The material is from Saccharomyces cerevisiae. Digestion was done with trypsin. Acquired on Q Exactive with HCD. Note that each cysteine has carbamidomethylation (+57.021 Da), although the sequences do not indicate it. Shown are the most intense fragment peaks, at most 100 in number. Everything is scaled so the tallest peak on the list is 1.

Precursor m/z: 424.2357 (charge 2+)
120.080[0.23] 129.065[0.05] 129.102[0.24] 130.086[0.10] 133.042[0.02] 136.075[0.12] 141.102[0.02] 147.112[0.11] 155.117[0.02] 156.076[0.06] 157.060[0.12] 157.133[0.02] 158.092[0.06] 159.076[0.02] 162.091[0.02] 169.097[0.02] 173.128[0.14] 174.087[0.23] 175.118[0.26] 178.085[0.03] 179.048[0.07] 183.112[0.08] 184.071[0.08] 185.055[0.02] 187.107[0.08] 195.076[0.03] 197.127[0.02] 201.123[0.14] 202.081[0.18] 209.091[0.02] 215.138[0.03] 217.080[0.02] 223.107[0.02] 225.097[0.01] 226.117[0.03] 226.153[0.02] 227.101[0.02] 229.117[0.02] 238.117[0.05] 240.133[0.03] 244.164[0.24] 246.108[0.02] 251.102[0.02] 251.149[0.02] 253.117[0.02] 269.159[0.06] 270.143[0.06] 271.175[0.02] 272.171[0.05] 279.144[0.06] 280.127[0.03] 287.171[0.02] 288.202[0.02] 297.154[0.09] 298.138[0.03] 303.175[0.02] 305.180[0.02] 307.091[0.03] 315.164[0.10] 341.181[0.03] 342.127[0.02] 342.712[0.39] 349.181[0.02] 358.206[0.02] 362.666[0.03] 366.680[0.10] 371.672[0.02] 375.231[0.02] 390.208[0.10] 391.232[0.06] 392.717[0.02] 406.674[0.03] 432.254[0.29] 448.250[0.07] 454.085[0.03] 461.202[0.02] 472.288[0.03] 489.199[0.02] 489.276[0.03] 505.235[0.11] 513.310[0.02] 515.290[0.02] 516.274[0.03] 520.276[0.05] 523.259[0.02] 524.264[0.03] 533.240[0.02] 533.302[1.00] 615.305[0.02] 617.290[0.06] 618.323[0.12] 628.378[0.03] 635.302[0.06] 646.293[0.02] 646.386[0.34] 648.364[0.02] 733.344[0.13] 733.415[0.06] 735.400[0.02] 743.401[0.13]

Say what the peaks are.
158.092 -> y(1)-NH3, 174.087 -> a(2), 175.118 -> y(1), 184.071 -> b(2)-H2O, 185.055 -> b(2)-NH3, 202.081 -> b(2), 246.108 -> internal TGS, 271.175 -> y(2)-NH3, 287.171 -> a(3), 288.202 -> y(2), 297.154 -> b(3)-H2O, 298.138 -> b(3)-NH3, 315.164 -> b(3), 358.206 -> y(3)-NH3, 375.231 -> y(3), 432.254 -> y(4), 515.290 -> y(5)-H2O, 516.274 -> y(5)-NH3, 533.302 -> y(5), 628.378 -> y(6)-H2O, 646.386 -> y(6), 733.415 -> y(7)

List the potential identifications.
NSITGSLR (prob. 0.99)

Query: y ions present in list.
y1, y2, y3, y4, y5, y6 and y7.